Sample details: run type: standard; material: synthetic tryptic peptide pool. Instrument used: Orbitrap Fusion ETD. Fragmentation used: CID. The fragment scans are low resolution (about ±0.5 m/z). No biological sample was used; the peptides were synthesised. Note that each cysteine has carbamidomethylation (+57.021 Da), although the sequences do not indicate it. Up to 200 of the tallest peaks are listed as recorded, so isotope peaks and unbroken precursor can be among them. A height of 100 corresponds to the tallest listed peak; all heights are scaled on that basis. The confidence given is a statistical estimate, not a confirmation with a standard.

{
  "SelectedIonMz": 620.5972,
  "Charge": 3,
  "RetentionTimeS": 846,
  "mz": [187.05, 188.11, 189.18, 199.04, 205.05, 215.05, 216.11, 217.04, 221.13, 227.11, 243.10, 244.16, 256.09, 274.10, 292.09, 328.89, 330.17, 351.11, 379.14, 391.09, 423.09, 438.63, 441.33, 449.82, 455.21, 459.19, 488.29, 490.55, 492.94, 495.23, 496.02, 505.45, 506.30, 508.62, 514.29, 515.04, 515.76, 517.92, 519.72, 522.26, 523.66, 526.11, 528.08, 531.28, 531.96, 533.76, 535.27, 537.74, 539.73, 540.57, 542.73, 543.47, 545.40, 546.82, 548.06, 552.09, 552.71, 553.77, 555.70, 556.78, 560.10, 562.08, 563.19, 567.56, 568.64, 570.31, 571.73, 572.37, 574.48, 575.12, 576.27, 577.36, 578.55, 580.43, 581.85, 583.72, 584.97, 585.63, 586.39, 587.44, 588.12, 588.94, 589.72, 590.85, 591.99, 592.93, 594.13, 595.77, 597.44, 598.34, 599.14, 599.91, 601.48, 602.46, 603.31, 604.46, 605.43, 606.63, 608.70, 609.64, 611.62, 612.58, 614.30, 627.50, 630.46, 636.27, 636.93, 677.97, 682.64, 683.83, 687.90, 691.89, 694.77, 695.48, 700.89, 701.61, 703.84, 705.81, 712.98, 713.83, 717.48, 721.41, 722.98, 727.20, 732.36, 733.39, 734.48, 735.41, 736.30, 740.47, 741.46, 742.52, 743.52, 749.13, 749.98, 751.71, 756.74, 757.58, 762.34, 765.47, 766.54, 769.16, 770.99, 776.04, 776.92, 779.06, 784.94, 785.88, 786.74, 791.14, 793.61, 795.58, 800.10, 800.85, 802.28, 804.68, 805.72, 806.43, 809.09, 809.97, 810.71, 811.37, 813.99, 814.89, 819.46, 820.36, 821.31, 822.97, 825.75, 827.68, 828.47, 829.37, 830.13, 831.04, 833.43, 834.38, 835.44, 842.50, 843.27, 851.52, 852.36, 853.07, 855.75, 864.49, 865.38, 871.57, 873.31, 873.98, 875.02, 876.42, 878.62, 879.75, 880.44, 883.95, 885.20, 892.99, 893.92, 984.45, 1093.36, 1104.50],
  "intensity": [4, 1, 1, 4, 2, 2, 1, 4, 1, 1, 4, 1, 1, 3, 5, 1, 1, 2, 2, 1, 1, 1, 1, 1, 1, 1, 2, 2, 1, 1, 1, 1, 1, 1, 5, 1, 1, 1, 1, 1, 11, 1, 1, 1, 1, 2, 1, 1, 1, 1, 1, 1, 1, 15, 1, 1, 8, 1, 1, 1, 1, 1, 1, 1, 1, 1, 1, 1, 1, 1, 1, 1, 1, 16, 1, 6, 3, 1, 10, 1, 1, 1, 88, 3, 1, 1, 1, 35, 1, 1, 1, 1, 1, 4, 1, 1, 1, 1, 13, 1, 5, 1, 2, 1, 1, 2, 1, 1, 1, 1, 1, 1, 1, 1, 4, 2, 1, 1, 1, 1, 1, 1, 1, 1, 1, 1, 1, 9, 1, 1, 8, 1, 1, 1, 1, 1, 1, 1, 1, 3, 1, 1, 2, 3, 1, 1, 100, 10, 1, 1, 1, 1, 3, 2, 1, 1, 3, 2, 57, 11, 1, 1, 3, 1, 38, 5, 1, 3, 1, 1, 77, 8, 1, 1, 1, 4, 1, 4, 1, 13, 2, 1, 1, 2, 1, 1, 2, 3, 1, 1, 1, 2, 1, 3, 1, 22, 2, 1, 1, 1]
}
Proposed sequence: TGGYGSHSEVQHNDVSEG
Certainty: 0.99
Monoisotopic mass: 1858.7718 Da
Error: -1.1 ppm
Explained intensity: 45%
Bonds covered: 7 of 17
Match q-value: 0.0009
Neutral mass: 1858.770 Da
Peaks accounted for:
- 187.05: y2-H2O
- 205.05: y2
- 274.10: y3-H2O
- 292.09: y3
- 523.66: b15+++
- 546.82: b16-H2O+++
- 595.77: b17+++
- 735.41: b14++
- 741.46: y14++
- 784.94: b15++
- 819.46: b16-H2O++
- 822.97: y15++
- 828.47: b16++
- 851.52: y16++
- 892.99: b17++